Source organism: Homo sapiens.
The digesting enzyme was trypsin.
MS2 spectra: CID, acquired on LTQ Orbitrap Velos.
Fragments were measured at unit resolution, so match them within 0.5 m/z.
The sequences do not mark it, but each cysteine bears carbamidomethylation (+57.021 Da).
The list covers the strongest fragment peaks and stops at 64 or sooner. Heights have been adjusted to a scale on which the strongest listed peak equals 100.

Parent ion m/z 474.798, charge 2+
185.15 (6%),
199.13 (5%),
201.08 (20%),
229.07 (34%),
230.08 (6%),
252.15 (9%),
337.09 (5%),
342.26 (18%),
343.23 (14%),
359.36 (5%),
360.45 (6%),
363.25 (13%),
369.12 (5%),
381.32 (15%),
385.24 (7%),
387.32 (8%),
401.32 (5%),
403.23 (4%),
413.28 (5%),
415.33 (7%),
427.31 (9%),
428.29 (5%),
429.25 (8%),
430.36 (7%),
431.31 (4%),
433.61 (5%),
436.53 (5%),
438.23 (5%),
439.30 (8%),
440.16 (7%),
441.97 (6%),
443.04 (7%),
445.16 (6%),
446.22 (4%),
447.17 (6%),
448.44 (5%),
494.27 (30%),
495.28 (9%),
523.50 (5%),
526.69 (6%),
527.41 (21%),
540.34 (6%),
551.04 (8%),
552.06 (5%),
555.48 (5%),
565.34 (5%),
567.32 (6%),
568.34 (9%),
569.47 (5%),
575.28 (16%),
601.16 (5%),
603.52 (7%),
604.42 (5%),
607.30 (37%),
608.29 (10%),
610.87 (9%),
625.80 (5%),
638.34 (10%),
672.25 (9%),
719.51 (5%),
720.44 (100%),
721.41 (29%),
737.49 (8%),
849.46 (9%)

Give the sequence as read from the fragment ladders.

Precursor m/z 474.798 at 2+ works out to 947.581 Da neutral mass.

Start at 19.018 (water plus a proton) and follow the y series from the C-terminus:
y ion 252.15: +233.13 = a gap of unknown composition
y ion 381.32: +129.17 = E
y ion 494.27: +112.95 = L/I
y ion 607.30: +113.03 = L/I
y ion 720.44: +113.14 = L/I
y ion 849.46: +129.02 = E
Delta mass, final y ion to intact peptide (MH+): 99.13 = V

b series, reading in from the N-terminus, initial value a proton (1.007):
b2 229.07: +228.06 = perhaps D + L/I, or E + V, or M + P, or N + N (order unknown)
b3 342.26: +113.19 = L/I
b5 568.34: +226.08 = perhaps E + P, or L/I + L/I (order unknown)
(MH+ - H2O) less the final b ion: 362.24 = a gap of unknown composition

Together the steps give VELLLE[gap 233.13], with each open stretch written as its mass. Any L could be I.

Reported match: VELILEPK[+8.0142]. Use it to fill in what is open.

233.13 Da is PK[+8.0142], whose residues add up to 233.162.
Its calculated mass is 947.578 Da, and the precursor gives 947.581.

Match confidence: 0.99
Fragment assignments: a2 201.08 | b2 229.07 | y2 252.15 | b3 342.26 | y3-H2O 363.25 | y3 381.32 | a4 427.31 | y4 494.27 | y4 isotope 495.28 | a5 540.34 | b5 568.34 | y5 607.30 | y5 isotope 608.29 | y6 720.44 | y6 isotope 721.41 | y7 849.46